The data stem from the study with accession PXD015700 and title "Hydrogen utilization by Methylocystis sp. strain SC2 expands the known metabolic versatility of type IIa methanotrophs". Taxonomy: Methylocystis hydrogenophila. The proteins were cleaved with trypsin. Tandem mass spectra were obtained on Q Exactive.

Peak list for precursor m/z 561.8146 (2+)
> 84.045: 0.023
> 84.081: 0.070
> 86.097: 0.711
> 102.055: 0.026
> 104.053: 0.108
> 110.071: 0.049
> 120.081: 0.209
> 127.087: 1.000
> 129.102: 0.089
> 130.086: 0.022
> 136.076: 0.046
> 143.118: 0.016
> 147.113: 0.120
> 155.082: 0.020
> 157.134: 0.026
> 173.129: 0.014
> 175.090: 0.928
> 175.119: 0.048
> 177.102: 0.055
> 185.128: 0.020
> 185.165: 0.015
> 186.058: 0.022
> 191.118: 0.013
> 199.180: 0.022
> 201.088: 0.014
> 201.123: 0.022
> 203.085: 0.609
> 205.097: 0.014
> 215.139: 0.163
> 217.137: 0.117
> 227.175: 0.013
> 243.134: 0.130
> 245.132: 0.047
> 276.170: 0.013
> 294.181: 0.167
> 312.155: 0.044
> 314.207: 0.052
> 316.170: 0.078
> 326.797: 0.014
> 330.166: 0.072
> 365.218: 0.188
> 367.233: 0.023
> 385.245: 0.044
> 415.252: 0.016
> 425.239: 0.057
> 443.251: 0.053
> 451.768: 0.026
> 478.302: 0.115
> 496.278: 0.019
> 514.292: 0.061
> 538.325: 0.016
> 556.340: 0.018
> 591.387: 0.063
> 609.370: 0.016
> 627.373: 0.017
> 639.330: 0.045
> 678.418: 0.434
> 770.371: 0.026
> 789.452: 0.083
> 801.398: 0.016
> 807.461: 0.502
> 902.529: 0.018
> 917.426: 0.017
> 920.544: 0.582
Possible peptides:
1) AMLESLLAFK | 0.99
Molecular formula: C52H87N11O14S
Precursor error: -0.7 ppm
Explained intensity: 78%
Protein match: Delta-aminolevulinic acid dehydratase (hemB, A0ABX6ELS1)
Position in protein: 309-318
Residues the ladder does not order: A1-M2
Ions assigned:
84.045,immonium E-H2O
84.081,immonium K-NH3
86.097,immonium L/I
102.055,immonium E
104.053,immonium M
120.081,immonium F
129.102,y1-H2O
130.086,y1-NH3
147.113,y1
157.134,int(LA-CO)
173.129,int(SL-CO)
175.090,a2
185.128,int(LA)
199.180,int(LL-CO)
201.123,int(SL)
203.085,b2
215.139,int(LE-CO)
217.137,int(ML-CO)
227.175,int(LL)
243.134,int(LE)
245.132,int(ML)
276.170,y2-H2O
294.181,y2
312.155,int(LES-H2O)
314.207,int(SLL)
316.170,b3
330.166,int(LES)
365.218,y3
385.245,int(SLLA)
443.251,int(LESL)
451.768,y8-H2O²⁺
478.302,y4
591.387,y5
678.418,y6
789.452,y7-H2O
807.461,y7
902.529,y8-H2O
920.544,y8